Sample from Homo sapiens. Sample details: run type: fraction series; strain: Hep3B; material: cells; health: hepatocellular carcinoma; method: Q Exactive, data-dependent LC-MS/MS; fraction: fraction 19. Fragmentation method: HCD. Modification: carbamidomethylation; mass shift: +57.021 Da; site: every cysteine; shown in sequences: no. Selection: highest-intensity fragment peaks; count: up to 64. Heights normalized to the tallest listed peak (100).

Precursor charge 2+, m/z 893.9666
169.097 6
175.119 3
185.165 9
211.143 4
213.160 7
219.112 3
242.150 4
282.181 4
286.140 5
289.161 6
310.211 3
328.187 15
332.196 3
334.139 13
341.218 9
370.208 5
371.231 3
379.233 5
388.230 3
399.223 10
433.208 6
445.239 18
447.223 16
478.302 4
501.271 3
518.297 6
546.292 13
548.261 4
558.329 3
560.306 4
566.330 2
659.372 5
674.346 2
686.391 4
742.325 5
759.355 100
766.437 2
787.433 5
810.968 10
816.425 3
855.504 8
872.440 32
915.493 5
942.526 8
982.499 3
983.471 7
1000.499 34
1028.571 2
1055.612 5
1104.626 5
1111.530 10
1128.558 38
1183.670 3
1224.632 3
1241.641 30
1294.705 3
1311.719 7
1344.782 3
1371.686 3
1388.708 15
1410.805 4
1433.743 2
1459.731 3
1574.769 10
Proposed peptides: {"IVDAFLQQLPNCVNR": "99%"}
Mods: only the fixed ones
Elemental formula: C78H127N23O23S
Calculated monoisotopic mass: 1785.9196 Da
Error: -0.5 ppm
Protein match: Regulator of nonsense transcripts 2 (UPF2, Q9HAU5)
Precursor neutral mass: 1785.919 Da
Matched peaks: 175.119 -> y_1; 185.165 -> a_2; 211.143 -> internal LP; 213.160 -> b_2; 219.112 -> internal AF; 242.150 -> internal LQ; 286.140 -> internal VDA; 289.161 -> y_2; 328.187 -> b_3; 332.196 -> internal AFL; 334.139 -> internal DAF; 370.208 -> internal LQQ; 371.231 -> a_4; 388.230 -> y_3; 399.223 -> b_4; 433.208 -> internal VDAF; 447.223 -> internal DAFL; 518.297 -> a_5; 546.292 -> b_5; 548.261 -> y_4; 659.372 -> b_6; 742.325 -> y_6-17; 759.355 -> y_6; 787.433 -> b_7; 872.440 -> y_7; 915.493 -> b_8; 983.471 -> y_8-17; 1000.499 -> y_8; 1028.571 -> b_9; 1111.530 -> y_9-17; 1128.558 -> y_9; 1241.641 -> y_10; 1371.686 -> y_11-17; 1388.708 -> y_11; 1574.769 -> y_13